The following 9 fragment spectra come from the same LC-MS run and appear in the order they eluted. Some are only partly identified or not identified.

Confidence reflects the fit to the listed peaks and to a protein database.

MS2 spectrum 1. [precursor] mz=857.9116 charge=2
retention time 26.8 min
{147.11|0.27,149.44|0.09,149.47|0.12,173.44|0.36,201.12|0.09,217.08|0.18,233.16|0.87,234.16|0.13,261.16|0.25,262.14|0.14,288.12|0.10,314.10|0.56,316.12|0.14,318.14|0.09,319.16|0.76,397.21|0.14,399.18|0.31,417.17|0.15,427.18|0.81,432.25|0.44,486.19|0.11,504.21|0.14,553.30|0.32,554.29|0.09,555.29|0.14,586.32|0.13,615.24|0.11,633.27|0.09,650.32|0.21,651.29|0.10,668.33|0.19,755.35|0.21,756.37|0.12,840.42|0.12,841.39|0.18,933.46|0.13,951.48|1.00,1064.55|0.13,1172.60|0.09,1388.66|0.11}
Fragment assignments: 147.11 y1 | 288.12 internal TGE | 397.21 y3 | 504.21 b5-18 | 553.30 y5 | 650.32 y6-18 | 651.29 y6-17 | 668.33 y6 | 755.35 y7 | 933.46 y9-18 | 951.48 y9 | 1064.55 y10
Peptide: FSTGEEIPVSN[Deamidated]GVYSK - 90%
Calculated mass: 1713.8097 Da; Cleavages seen: 7 of 15; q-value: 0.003; Protein: Oligopeptidase F (pepF, D5REC7); Location: 185-200

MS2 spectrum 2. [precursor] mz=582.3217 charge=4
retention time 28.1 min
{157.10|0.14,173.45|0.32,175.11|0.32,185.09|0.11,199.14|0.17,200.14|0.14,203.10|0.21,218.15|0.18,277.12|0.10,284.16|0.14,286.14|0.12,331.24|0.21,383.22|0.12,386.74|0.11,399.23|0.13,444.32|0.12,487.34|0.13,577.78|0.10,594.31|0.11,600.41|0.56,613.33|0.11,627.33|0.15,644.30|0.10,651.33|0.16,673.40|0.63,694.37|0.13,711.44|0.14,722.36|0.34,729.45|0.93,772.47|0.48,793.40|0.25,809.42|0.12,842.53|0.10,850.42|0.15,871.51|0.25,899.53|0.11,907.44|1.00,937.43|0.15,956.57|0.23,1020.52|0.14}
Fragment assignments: 175.11 a2 | 185.09 b2-18 | 203.10 b2 | 284.16 internal PSV | 286.14 internal TPS | 386.74 y7^2 | 399.23 internal VGEI | 487.34 y4 | 673.40 y6 | 772.47 y7
Peptide: TTPSVVNIKDN[Deamidated]GEVVVGEIAKR - 50% / TTPSVVN[Deamidated]IKDNGEVVVGEIAKR - 10%

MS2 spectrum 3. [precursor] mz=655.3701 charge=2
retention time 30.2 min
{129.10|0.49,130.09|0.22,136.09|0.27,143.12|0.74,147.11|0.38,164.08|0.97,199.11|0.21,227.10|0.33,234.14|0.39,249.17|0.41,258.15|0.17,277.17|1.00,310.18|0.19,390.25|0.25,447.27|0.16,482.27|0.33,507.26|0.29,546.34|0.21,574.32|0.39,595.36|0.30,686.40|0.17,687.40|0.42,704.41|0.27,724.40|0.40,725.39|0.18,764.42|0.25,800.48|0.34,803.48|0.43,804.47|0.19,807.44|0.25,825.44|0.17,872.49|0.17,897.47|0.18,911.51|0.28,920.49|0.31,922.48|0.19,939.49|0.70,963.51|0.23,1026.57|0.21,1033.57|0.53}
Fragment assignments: 129.10 y1-18 | 130.09 y1-17 | 136.09 a1 | 147.11 y1 | 164.08 b1 | 234.14 y2 | 249.17 a2 | 258.15 internal VSA | 277.17 b2 | 390.25 b3 | 447.27 b4 | 507.26 y4 | 546.34 b5 | 686.40 b7-18 | 704.41 b7 | 803.48 b8 | 920.49 y9 | 963.51 b9 | 1033.57 y10
Peptide: [Delta:H(2)C(2)]-HLLGVSAVC[Carbamidomethyl]ISK - 80%

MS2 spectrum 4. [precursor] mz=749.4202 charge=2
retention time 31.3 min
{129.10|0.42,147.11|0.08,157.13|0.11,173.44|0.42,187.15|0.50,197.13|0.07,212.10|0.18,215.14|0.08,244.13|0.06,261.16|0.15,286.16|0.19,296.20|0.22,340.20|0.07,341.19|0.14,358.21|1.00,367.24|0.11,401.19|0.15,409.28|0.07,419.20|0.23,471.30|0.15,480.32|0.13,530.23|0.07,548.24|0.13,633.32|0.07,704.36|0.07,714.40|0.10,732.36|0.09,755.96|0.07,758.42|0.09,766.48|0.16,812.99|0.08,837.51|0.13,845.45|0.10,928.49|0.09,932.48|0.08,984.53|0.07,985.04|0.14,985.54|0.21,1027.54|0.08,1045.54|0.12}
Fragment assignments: 129.10 y1-18 | 147.11 y1 | 197.13 internal PV | 212.10 internal PN | 244.13 y2-17 | 261.16 y2 | 286.16 b2-18 | 296.20 internal PVV | 340.20 y3-18 | 341.19 y3-17 | 358.21 y3 | 367.24 internal APVV | 401.19 b3-18 | 409.28 internal PVVI | 419.20 b3 | 471.30 y4 | 530.23 b4-18 | 548.24 b4 | 704.36 a6 | 732.36 b6 | 766.48 y7 | 837.51 y8 | 928.49 b8 | 1027.54 b9
Peptide: [Formyl]-FKDEIAPVVIPNK - 85%
Calculated mass: 1496.8239 Da; Cleavages seen: 9 of 12; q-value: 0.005; Protein: Acetyl-CoA C-acetyltransferase (atoB, D5RE94); Location: 196-208

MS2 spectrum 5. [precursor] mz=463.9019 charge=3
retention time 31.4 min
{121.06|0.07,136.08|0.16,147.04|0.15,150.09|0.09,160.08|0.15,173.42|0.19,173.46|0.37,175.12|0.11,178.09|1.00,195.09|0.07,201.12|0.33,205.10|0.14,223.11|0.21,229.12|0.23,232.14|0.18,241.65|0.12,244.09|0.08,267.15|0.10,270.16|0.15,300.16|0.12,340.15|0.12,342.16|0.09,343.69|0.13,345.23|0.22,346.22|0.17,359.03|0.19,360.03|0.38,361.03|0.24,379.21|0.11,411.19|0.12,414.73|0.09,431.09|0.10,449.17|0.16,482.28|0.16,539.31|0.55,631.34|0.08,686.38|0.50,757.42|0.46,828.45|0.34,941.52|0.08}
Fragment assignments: 136.08 immonium Y | 175.12 y1 | 178.09 a1 | 195.09 internal GH | 201.12 internal DL-28 | 205.10 internal FG | 229.12 internal DL | 232.14 y2 | 241.65 y4^2 | 244.09 internal QD | 270.16 y5^2 | 300.16 internal DLA | 343.69 y6^2 | 345.23 y3 | 379.21 y7^2 | 414.73 y8^2 | 449.17 b3 | 482.28 y4 | 539.31 y5 | 686.38 y6 | 757.42 y7 | 828.45 y8 | 941.52 y9
Peptide: [Acetyl]-YQDLAAFGHIGR - 90%
Calculated mass: 1388.6837 Da; Cleavages seen: 9 of 11; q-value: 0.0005; Protein: S-adenosylmethionine synthase (metK, Q8RGE5); Location: 350-361

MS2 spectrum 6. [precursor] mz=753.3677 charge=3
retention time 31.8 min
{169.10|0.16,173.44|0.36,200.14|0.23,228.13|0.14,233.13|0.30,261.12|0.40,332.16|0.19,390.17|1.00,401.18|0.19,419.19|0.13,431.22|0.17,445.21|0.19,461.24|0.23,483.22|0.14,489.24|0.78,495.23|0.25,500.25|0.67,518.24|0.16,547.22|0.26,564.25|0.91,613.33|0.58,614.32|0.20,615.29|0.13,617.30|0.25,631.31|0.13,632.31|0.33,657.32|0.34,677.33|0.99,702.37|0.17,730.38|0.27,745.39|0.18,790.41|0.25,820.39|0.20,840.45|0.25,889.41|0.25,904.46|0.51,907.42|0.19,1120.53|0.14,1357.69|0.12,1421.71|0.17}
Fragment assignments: nothing assigned
Peptide: no reliable match

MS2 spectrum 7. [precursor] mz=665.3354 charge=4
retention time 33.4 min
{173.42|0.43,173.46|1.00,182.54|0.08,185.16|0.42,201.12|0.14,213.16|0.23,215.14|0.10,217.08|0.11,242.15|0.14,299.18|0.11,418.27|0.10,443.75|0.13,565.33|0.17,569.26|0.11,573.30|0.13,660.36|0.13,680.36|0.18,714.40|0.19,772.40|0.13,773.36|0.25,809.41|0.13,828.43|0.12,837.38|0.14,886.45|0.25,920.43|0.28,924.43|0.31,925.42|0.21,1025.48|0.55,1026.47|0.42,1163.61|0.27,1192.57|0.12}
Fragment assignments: 185.16 a2 | 201.12 y4-17^2 | 213.16 b2 | 418.27 y4 | 565.33 y5 | 573.30 b5-18 | 680.36 y6 | 809.41 y7 | 886.45 p^3 | 924.43 y8 | 1025.48 y9 | 1163.61 b10
Peptide: IVNTYKDISEIQEVTDEDFSAIK as its M+1 isotope - 90%
Calculated mass: 2656.3120 Da; Cleavages seen: 8 of 22; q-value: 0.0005; Protein: DNA integrity scanning protein DisA (disA, Q8RGW9); Location: 303-325

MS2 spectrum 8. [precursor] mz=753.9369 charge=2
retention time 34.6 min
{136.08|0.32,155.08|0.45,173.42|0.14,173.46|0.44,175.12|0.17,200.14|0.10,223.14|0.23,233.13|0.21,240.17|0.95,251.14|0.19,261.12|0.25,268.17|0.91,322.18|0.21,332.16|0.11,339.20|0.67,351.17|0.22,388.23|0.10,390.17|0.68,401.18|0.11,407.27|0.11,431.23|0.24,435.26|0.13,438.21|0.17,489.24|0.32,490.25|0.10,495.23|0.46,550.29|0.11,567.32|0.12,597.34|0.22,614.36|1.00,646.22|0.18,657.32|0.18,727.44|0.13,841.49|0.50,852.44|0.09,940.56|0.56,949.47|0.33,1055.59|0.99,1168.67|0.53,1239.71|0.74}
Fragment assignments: 155.08 b1 | 175.12 y1 | 240.17 a2 | 251.14 b2-17 | 268.17 b2 | 322.18 b3-17 | 339.20 b3 | 435.26 b4-17 | 550.29 b5-17 | 567.32 b5 | 597.34 y5-17 | 614.36 y5 | 727.44 y6 | 841.49 y7 | 940.56 y8 | 1055.59 y9 | 1168.67 y10 | 1239.71 y11
Peptide: [Delta:H(2)C(2)]-QLAIDVNIPQTLR - 70%

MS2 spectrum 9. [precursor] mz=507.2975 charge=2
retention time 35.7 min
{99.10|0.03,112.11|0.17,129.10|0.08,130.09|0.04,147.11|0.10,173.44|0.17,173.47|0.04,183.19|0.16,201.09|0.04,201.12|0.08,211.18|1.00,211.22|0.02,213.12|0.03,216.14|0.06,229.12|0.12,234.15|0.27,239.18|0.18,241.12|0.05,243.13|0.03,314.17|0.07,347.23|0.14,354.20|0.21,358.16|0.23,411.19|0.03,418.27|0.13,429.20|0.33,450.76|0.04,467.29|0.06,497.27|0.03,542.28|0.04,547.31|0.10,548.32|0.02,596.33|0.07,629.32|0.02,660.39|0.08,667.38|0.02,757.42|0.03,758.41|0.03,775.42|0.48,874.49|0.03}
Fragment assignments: 112.11 a1 | 129.10 y1-18 | 130.09 y1-17 | 147.11 y1 | 201.09 internal EA | 201.12 y4-17^2 | 211.18 a2 | 216.14 y2-18 | 229.12 internal DL | 234.15 y2 | 239.18 b2 | 243.13 internal LE | 314.17 internal LEA | 347.23 y3 | 354.20 b3 | 358.16 internal DLE | 418.27 y4 | 429.20 internal DLEA | 467.29 b4 | 547.31 y5 | 596.33 b5 | 660.39 y6 | 757.42 y7-18 | 775.42 y7 | 874.49 y8
Peptide: [Delta:H(2)C(2)]-IVDLEALSK - 85%
Calculated mass: 1012.5805 Da; Cleavages seen: 8 of 8; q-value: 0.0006; Protein: L-methionine gamma-lyase (FN1419, Q8RDT4); Location: 163-171

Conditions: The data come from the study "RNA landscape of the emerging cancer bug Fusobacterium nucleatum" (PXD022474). Derived from Fusobacterium nucleatum subsp. nucleatum ATCC 23726. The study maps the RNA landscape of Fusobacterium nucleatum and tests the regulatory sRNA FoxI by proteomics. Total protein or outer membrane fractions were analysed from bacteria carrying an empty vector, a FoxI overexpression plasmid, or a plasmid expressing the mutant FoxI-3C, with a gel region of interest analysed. Sample conditions: strain: ATCC 23726. Peptides were produced with trypsin as the protease. The mass spectrometer used was Orbitrap Fusion, with HCD as the fragmentation method.